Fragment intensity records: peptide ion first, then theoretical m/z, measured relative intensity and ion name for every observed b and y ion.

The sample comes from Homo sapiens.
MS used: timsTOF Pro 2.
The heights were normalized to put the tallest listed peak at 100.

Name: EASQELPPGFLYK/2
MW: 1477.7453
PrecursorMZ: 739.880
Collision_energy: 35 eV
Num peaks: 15
310.176 50 y2
416.178 55 b4
423.260 9 y3
545.220 56 b5
627.350 45 y5
658.304 86 b6
724.403 69 y6
755.357 31 b7
821.456 100 y7
852.410 46 b8
934.540 52 y8
1063.582 10 y9
1169.584 23 b11
1191.641 19 y10
1332.647 10 b12

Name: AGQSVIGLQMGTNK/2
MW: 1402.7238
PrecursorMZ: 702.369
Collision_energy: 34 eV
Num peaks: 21
257.124 13 b3
261.156 10 y2
344.156 11 b4
362.203 11 y3
419.225 20 y4
443.225 35 b5
550.265 21 y5
556.309 25 b6
613.330 5 b7
678.324 34 y6
726.414 5 b8
791.408 15 y7
848.429 100 y8
854.473 9 b9
961.514 98 y9
985.514 1 b10
1042.535 3 b11
1060.582 14 y10
1143.583 4 b12
1147.614 18 y11
1257.626 5 b13

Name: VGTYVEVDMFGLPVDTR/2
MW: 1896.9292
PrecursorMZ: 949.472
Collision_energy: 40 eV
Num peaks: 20
276.167 35 y2
391.194 22 y3
421.208 16 b4
520.277 59 b5
587.315 100 y5
649.319 25 b6
700.399 29 y6
748.388 8 b7
757.420 6 y7
863.415 31 b8
904.489 71 y8
994.455 36 b9
1141.523 8 b10
1150.556 24 y10
1198.545 53 b11
1249.625 20 y11
1311.629 8 b12
1378.667 17 y12
1507.750 17 b14
1640.799 6 y14